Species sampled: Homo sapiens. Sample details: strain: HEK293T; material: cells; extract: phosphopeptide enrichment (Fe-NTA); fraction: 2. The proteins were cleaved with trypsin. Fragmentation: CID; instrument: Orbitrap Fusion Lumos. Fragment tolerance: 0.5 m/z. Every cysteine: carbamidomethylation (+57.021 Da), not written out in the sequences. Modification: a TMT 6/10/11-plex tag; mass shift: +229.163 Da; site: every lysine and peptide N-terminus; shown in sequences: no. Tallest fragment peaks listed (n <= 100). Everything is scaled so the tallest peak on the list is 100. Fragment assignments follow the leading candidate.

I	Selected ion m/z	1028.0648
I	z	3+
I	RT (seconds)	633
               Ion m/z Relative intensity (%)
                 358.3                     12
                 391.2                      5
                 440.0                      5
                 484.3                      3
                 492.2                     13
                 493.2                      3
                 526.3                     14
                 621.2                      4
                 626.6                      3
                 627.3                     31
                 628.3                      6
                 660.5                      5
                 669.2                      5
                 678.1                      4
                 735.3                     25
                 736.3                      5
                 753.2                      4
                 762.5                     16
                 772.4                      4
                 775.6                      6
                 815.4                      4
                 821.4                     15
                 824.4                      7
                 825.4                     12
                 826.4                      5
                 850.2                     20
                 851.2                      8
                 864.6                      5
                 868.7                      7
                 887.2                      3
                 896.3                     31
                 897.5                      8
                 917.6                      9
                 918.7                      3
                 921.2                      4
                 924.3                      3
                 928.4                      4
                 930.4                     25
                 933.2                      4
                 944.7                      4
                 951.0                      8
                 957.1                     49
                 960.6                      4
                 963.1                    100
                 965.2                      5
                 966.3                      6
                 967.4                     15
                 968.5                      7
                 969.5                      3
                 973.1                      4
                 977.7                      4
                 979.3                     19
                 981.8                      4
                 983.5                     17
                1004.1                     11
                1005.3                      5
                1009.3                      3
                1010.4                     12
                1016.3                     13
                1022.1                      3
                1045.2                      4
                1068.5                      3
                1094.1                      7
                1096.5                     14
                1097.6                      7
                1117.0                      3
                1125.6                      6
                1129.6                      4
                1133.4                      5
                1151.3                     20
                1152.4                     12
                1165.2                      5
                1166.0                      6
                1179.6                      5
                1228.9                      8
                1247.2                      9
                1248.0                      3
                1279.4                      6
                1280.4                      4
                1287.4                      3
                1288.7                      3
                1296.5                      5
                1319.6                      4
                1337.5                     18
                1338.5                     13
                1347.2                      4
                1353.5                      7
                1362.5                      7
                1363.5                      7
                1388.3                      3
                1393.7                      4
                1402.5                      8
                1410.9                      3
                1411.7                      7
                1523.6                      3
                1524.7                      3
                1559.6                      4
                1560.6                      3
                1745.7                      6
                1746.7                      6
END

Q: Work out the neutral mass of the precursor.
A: 3081.173 Da [(m/z − 1.00728) × 3].

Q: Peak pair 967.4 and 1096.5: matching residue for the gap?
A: They sit 129.1 apart, and that matches glutamate (E) (residue mass 129.0).

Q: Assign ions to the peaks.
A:
* 391.2 = y3
* 492.2 = y4
* 621.2 = y5
* 735.3 = y7
* 850.2 = y8
* 1151.3 = y11
* 1337.5 = y13
* 669.2 = y13++
* 1523.6 = y15
* 762.5 = y15++
* 358.3 = b1
* 526.3 = b3
* 627.3 = b4
* 825.4 = b6
* 896.3 = b7
* 967.4 = b8
* 1096.5 = b9
* 1559.6 = b12
* 1745.7 = b14
* 1117.0 = b19++
* 1410.9 = b25++
* 1133.4 = y11-H2O
* 944.7 = y18-H3PO4++
* 1009.3 = y19-H3PO4++
* 824.4 = b14-H3PO4++
* 917.6 = b16-H3PO4++
* 957.1 = b16-H2O++
* 1010.4 = b18-H3PO4++
* 1125.6 = b20-H3PO4++
* 1247.2 = b23-H3PO4++
* 493.2 = y4 iso1
* 628.3 = b4 iso1
* 736.3 = y7 iso1
* 826.4 = b6 iso1
* 851.2 = y8 iso1
* 968.5 = b8 iso1
* 1097.6 = b9 iso1
* 1152.4 = y11 iso1
* 1338.5 = y13 iso1
* 1524.7 = y15 iso1
* 1560.6 = b12 iso1
* 1746.7 = b14 iso1

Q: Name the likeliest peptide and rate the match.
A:
1. QPATPTAAES[Phospho]S[Phospho]EGEGEEGDDGGETESR, probability 99%

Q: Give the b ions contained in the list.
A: b1, b3, b4, b6, b7, b8, b9, b12, b14, b19 and b25.

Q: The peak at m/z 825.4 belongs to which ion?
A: You are looking at b6 at m/z 825.4, which corresponds to the first 6 residues (QPATPT), charge 1+.

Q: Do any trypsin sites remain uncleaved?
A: No missed cleavages.